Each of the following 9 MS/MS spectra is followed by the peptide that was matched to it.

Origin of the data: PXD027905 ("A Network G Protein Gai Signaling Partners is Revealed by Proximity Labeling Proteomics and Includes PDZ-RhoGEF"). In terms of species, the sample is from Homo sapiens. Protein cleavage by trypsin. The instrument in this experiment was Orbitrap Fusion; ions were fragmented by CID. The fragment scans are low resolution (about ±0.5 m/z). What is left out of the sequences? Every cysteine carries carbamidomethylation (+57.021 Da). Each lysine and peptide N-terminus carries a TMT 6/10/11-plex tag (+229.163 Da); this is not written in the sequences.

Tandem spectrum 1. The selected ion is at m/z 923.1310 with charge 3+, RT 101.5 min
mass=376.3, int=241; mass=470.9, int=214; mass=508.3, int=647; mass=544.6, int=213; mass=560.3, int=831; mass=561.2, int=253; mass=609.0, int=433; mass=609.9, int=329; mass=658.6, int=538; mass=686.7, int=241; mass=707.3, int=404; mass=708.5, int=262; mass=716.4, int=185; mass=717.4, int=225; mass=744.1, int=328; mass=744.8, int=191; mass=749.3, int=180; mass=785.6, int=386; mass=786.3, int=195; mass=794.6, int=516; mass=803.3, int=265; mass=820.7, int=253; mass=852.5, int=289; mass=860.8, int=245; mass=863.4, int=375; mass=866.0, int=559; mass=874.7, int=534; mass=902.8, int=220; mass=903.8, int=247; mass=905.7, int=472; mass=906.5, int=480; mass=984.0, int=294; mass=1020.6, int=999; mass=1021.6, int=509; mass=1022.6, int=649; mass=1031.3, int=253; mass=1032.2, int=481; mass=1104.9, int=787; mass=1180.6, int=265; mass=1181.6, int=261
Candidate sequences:
1. GSAVATSHFEVGNTCPSEFPSK 0.99
Molecular formula: C115[13C]8H189N29[15N]2O39S | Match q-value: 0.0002
Ion assignments:
mz,ion
376.3,y1
470.9,b8++
544.6,b9++ or b4
560.3,y3
561.2,y3 M+1
609.0,b10++
658.6,b11++
686.7,b12++
707.3,y4
716.4,b6
744.1,b13++
794.6,b14++
803.3,b7
874.7,b15++
1020.6,y7
1021.6,y7 M+1
1031.3,b18++
1104.9,b19++
1180.6,y8

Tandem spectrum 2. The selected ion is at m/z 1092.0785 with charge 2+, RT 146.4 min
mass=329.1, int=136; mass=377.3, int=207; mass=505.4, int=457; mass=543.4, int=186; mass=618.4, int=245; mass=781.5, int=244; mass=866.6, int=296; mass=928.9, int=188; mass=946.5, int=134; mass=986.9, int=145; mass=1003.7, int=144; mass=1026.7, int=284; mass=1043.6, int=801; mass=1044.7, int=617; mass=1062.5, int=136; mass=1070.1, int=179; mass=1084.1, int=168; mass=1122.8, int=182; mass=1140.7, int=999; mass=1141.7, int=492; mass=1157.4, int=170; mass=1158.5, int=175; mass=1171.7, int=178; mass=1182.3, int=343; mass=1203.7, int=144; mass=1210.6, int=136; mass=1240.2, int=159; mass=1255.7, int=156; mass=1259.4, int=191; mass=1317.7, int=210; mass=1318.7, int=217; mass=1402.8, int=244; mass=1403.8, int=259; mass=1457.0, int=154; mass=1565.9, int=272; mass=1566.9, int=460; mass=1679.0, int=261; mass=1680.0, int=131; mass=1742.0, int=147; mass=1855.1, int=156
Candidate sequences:
1. FQIYFDNCPLLTIPGR 0.99
Molecular formula: C99[13C]4H156N23[15N]O26S | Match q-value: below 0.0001
Ion assignments:
mz,ion
329.1,y3
377.3,b1
505.4,b2
543.4,y5
618.4,b3
781.5,b4
866.6,y8
1026.7,y9
1043.6,b6
1044.7,b6 M+1
1140.7,y10
1141.7,y10 M+1
1255.7,y11
1317.7,b8
1318.7,b8 M+1
1402.8,y12
1403.8,y12 M+1
1565.9,y13
1679.0,y14
1680.0,y14 M+1
1742.0,b12
1855.1,b13

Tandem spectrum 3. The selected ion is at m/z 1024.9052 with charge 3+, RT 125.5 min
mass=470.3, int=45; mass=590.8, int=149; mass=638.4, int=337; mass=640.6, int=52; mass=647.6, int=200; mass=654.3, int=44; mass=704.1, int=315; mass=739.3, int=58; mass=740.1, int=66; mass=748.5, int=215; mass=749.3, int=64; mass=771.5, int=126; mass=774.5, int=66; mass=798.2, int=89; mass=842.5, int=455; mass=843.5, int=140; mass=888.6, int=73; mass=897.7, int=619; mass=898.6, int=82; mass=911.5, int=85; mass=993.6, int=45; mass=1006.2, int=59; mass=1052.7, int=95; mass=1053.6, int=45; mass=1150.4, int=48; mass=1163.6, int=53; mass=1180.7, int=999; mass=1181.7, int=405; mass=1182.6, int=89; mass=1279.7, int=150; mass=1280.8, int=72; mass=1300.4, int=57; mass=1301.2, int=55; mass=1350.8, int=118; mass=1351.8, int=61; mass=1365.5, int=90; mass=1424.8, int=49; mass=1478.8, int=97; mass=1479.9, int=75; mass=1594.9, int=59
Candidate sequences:
1. NPTASAAPLGTTLAVQAVPTAHSIVQATR 0.90
Molecular formula: C131[13C]4H227N38[15N]O42 | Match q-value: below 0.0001
Ion assignments:
mz,ion
470.3,b8++
590.8,y11++
640.6,y12++
748.5,b14++
771.5,b6
774.5,y7
798.2,b15++
842.5,b7
843.5,b7 M+1
888.6,b17-H2O++
897.7,b17++
911.5,y8
1052.7,b9
1053.6,b9 M+1
1150.4,b22++
1163.6,y11-NH3
1180.7,y11
1181.7,y11 M+1
1279.7,y12
1280.8,y12 M+1
1350.8,y13
1351.8,y13 M+1
1365.5,y28++
1424.8,b13
1478.8,y14
1479.9,y14 M+1
1594.9,b15

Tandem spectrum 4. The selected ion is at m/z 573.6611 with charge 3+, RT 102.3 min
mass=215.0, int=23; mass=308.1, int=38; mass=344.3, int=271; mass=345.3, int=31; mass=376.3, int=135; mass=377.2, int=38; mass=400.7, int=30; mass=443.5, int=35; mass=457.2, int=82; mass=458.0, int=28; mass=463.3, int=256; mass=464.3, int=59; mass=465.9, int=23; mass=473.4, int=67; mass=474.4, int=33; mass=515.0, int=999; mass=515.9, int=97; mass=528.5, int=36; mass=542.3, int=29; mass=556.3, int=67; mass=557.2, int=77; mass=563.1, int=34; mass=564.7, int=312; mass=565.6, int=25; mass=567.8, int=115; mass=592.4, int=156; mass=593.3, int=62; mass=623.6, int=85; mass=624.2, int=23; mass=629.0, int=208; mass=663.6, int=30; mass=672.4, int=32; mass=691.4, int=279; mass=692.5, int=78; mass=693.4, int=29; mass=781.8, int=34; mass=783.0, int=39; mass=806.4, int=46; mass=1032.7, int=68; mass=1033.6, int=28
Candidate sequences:
1. RDADLLDVESK 0.99
Molecular formula: C68[13C]8H129N17[15N]2O25 | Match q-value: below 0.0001
Ion assignments:
mz,ion
344.3,b4++
376.3,y1
377.2,y1 M+1
400.7,b5++
457.2,b6++
463.3,y2
464.3,y2 M+1
473.4,a2
515.0,b7++
564.7,b8++
567.8,p-H2O+++
592.4,y3
593.3,y3 M+1
629.0,b9++
672.4,b10++
691.4,y4
692.5,y4 M+1
806.4,y5
1032.7,y7
1033.6,y7 M+1

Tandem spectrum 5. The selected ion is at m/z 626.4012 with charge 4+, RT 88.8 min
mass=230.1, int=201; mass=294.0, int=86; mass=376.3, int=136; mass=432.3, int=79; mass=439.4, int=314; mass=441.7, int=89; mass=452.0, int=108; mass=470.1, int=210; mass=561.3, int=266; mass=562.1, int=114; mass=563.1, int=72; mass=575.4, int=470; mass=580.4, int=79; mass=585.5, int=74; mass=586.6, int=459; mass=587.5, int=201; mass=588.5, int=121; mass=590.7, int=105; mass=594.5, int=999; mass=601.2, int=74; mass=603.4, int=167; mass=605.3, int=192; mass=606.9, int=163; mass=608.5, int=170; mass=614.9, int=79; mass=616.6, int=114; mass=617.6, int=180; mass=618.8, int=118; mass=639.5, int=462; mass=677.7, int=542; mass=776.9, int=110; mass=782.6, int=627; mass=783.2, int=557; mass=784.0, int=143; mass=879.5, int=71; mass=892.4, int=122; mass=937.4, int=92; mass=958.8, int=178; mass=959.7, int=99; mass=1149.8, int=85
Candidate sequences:
1. KPPTGPLPPSKEPLK 0.99
Molecular formula: C106[13C]16H204N22[15N]4O28 | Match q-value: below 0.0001
Ion assignments:
mz,ion
294.0,y3++ or b1++
376.3,y1
441.7,b4++
575.4,b7++
580.4,y6++
586.6,y3
601.2,y13-H2O+++
614.9,b8-H2O++
639.5,y14+++
677.7,y8++
782.6,y10++
958.8,y14++
1149.8,b7

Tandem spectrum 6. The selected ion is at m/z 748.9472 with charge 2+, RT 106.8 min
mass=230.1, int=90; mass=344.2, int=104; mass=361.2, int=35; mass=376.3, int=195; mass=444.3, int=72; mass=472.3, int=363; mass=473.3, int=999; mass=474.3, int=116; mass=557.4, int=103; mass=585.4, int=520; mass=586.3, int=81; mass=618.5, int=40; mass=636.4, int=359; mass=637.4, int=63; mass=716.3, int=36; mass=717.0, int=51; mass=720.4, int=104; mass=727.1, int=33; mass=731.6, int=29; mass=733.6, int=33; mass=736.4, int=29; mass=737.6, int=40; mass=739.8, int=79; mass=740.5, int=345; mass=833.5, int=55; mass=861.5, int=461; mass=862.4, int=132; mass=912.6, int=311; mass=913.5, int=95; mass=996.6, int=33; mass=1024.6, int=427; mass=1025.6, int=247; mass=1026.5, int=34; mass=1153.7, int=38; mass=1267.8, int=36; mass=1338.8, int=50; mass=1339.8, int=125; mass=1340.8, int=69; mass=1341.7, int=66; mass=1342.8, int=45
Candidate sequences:
1. NQIYIYPK 0.99
Molecular formula: C66[13C]8H115N13[15N]2O17 | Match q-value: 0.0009
Ion assignments:
mz,ion
344.2,b1
376.3,y1
444.3,a2
472.3,b2
473.3,y2
474.3,y2 M+1
557.4,a3
585.4,b3
586.3,b3 M+1
618.5,y3-H2O
636.4,y3
637.4,y3 M+1
720.4,a4
833.5,a5
861.5,b5
862.4,b5 M+1
912.6,y5
913.5,y5 M+1
996.6,a6
1024.6,b6
1025.6,y6
1026.5,y6 M+1
1153.7,y7

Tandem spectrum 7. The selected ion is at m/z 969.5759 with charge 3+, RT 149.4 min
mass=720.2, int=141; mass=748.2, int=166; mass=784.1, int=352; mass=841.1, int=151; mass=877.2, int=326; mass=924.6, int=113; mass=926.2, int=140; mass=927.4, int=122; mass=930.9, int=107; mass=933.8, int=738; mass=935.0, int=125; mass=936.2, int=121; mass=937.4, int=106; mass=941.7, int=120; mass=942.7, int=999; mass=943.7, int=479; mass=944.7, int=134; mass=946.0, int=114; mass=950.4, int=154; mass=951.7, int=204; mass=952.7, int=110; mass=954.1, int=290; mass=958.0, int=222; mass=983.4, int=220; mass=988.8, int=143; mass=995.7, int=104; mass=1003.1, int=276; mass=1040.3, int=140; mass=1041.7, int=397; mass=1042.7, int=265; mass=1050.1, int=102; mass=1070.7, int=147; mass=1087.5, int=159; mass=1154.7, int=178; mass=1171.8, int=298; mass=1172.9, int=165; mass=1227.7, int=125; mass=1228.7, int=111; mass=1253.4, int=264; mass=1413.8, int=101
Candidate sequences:
1. QLNLLSTATPAVGAWLVPIDQLK 0.90
Molecular formula: C129[13C]8H226N30[15N]2O36 | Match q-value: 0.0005
Ion assignments:
mz,ion
720.2,b12++
784.1,b14++
877.2,b15++
924.6,y6-H2O or b16-H2O++
933.8,b16++
942.7,y6
943.7,y6 M+1
983.4,b17++
1041.7,y7
1042.7,y7 M+1
1070.7,b8
1154.7,y8 or b9-NH3
1171.8,b9
1172.9,b9 M+1

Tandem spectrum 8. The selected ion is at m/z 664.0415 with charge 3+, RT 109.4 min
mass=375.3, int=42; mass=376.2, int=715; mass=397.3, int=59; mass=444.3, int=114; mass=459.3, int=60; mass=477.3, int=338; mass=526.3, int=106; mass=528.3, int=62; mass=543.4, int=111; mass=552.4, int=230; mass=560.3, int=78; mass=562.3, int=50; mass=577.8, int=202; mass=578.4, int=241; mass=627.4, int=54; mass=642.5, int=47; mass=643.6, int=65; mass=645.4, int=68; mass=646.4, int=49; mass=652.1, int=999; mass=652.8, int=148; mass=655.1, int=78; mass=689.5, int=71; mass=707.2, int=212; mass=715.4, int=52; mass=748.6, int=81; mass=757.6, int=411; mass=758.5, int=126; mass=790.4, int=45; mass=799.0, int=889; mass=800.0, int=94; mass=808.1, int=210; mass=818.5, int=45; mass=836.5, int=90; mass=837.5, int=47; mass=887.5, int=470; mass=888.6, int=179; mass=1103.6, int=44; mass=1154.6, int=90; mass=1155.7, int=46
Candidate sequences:
1. SSQLLEPAVEETTK 0.99
Molecular formula: C81[13C]8H150N18[15N]2O30 | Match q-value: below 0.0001
Ion assignments:
mz,ion
376.2,y1
444.3,b6++
459.3,y2-H2O
477.3,y2
528.3,b8++
543.4,y8-H2O++
552.4,y8++
560.3,y3-H2O
577.8,b9++
578.4,y3
627.4,b4-H2O
642.5,b10++
645.4,b4
689.5,y4-H2O
707.2,b11++
748.6,b12-H2O++
757.6,b12++
799.0,b13-H2O++
808.1,b13++
818.5,y5-H2O
836.5,y5
887.5,b6
888.6,b6 M+1
1103.6,y8
1154.6,b9
1155.7,b9 M+1

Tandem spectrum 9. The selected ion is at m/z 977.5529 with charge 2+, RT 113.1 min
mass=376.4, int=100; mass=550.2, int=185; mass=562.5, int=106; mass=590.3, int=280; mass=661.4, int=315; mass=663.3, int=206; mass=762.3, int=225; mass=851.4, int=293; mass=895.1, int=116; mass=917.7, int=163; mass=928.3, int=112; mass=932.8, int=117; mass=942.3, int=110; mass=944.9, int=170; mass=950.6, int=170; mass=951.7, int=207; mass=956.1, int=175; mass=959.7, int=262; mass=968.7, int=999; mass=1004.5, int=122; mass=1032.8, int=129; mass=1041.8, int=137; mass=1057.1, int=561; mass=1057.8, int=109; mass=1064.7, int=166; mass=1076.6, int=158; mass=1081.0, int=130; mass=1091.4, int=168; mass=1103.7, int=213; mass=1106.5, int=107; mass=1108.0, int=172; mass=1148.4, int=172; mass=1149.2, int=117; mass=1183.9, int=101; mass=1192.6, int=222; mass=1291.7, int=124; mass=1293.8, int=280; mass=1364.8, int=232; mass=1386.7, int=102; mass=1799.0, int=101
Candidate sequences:
1. FNVATQNVSTLSSK 0.99
Molecular formula: C80[13C]8H146N20[15N]2O27 | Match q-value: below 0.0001
Ion assignments:
mz,ion
376.4,y1
550.2,y3
590.3,b3
661.4,b4
663.3,y4
762.3,b5
851.4,y6
950.6,y7
968.7,p-H2O++
1004.5,b7
1064.7,y8
1103.7,b8
1192.6,y9
1291.7,b10
1293.8,y10
1364.8,y11
1386.7,b11-H2O